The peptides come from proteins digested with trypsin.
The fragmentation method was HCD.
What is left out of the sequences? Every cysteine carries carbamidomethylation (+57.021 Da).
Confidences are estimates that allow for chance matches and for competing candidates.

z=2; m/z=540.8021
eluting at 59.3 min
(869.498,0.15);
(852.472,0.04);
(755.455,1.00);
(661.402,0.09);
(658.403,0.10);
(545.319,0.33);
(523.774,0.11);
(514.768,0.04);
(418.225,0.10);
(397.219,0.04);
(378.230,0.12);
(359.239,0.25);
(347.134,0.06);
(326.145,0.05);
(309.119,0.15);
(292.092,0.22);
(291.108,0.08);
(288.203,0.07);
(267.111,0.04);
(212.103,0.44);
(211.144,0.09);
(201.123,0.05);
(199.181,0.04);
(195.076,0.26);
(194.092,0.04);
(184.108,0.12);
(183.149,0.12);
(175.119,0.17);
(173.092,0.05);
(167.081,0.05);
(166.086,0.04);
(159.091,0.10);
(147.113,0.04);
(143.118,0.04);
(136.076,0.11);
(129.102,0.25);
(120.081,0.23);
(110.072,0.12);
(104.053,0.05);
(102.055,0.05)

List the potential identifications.
NPNPLWALR, 0.99

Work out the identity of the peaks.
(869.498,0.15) y7;
(852.472,0.04) y7-17;
(755.455,1.00) y6;
(661.402,0.09) unknown;
(658.403,0.10) y5;
(545.319,0.33) y4;
(523.774,0.11) unknown;
(514.768,0.04) unknown;
(418.225,0.10) unknown;
(397.219,0.04) unknown;
(378.230,0.12) y6^2;
(359.239,0.25) y3;
(347.134,0.06) unknown;
(326.145,0.05) b3;
(309.119,0.15) b3-17;
(292.092,0.22) unknown;
(291.108,0.08) unknown;
(288.203,0.07) y2;
(267.111,0.04) unknown;
(212.103,0.44) b2;
(211.144,0.09) int. PL;
(201.123,0.05) unknown;
(199.181,0.04) unknown;
(195.076,0.26) b2-17;
(194.092,0.04) b2-18;
(184.108,0.12) a2;
(183.149,0.12) int. PL-28;
(175.119,0.17) y1;
(173.092,0.05) unknown;
(167.081,0.05) unknown;
(166.086,0.04) unknown;
(159.091,0.10) immonium W;
(147.113,0.04) unknown;
(143.118,0.04) unknown;
(136.076,0.11) unknown;
(129.102,0.25) unknown;
(120.081,0.23) unknown;
(110.072,0.12) unknown;
(104.053,0.05) unknown;
(102.055,0.05) unknown

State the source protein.
Ankyrin repeat and EF-hand domain-containing protein 1 (ANKEF1, Q9NU02), residues 320 to 328.

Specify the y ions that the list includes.
y1, y2, y3, y4, y5, y6 and y7.